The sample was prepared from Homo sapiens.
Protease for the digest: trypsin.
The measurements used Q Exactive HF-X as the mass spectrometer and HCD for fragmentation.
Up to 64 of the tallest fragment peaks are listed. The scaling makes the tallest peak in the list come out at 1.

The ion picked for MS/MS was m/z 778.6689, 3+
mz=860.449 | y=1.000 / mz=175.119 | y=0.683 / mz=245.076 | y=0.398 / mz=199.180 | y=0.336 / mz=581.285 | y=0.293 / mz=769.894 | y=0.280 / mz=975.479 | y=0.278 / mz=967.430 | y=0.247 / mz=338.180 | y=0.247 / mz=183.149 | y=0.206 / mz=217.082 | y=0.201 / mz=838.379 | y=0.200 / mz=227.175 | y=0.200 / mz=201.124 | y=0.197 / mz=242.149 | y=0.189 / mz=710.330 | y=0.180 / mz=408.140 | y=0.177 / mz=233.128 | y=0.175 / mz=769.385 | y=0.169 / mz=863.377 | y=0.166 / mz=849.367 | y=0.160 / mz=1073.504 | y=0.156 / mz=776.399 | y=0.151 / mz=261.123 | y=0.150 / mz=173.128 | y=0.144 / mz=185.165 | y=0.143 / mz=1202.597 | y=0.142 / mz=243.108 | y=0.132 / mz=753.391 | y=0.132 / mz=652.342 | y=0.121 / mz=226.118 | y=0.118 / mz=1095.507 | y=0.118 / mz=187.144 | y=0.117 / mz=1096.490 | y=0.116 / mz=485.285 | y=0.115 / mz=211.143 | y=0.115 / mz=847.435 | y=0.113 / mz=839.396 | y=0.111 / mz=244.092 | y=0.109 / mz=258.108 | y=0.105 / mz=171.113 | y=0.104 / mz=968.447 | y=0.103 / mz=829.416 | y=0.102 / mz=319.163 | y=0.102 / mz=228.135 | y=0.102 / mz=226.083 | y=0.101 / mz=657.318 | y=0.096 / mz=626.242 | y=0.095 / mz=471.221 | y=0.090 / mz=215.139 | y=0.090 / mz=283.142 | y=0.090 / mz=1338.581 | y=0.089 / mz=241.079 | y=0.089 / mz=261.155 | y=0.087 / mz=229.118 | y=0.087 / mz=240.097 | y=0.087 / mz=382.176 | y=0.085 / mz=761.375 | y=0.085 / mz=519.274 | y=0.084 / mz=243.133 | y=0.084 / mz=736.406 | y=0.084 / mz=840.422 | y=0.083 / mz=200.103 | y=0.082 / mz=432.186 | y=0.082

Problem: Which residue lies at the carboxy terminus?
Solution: Arginine, R.

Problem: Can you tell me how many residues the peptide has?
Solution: A total of 19 residues.

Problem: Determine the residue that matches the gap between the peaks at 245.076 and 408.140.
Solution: The observed gap, 163.064, agrees with the residue mass of tyrosine (Y), 163.063.

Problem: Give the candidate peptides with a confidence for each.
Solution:
1. DEYFAVAAENEQEQEGWYR: firm, 99%

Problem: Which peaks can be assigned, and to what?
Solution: 175.119 y1+ +R, 338.180 y2+ +Y, 581.285 y4+ +GW, 710.330 y5+ +E, 838.379 y6+ +Q, 967.430 y7+ +E, 1095.507 y8+ +Q, 1338.581 y10+ +NE, 245.076 b2+ +DE, 408.140 b3+ +Y, 626.242 b5+ +FA, 849.367 b8-H2O+, 217.082 a2+, 242.149 int AVA, 382.176 int YFA

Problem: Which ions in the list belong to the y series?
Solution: y1, y2, y4, y5, y6, y7, y8 and y10.

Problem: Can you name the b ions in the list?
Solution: b2, b3 and b5.

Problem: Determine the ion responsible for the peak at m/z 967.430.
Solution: m/z 967.430 = y7+; the last 7 residues (EQEGWYR), charge 1+.

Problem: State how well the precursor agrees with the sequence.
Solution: The calculated m/z comes out at 778.6697, for an error of -1.0 ppm.